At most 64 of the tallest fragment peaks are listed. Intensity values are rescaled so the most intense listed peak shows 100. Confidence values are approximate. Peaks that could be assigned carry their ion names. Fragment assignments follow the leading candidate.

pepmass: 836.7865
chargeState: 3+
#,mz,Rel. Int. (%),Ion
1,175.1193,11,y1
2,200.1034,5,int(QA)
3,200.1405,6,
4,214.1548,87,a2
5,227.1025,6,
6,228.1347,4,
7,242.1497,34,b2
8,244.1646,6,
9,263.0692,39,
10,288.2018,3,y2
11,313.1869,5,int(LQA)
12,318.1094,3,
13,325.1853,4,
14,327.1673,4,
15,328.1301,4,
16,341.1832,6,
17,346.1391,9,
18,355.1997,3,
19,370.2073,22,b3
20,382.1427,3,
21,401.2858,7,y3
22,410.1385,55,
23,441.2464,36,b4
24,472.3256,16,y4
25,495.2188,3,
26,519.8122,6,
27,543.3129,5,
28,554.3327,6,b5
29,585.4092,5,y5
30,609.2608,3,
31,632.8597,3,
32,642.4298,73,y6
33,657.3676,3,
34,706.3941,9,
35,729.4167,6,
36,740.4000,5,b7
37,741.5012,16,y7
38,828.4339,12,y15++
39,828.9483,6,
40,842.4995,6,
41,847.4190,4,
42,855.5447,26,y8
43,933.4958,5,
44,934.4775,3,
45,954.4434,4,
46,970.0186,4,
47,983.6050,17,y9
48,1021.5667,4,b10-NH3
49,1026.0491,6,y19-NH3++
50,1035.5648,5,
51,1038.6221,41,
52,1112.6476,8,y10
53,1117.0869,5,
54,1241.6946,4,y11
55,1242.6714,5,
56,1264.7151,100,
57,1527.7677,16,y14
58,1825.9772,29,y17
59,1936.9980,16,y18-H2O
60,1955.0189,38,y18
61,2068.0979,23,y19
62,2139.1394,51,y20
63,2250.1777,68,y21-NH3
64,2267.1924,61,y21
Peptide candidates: {"[Carbamidomethyl]-ALQAIEGLKGDNEEQNVGIALLR": "75%"}
Neutral mass: 2507.338 Da

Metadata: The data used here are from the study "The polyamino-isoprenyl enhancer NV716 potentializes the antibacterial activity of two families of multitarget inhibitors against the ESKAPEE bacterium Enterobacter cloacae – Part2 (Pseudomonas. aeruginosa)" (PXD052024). This one is from Pseudomonas aeruginosa BWHPSA046. Recorded for this sample: strain: PAO1; material: total cell lysate; extract: streptavidin enrichment of desthiobiotin-clicked proteins. Cleaved with trypsin. Mass spectrometer used: Q Exactive Plus. Fragments with a clear isotope pattern were recalculated as singly charged ions.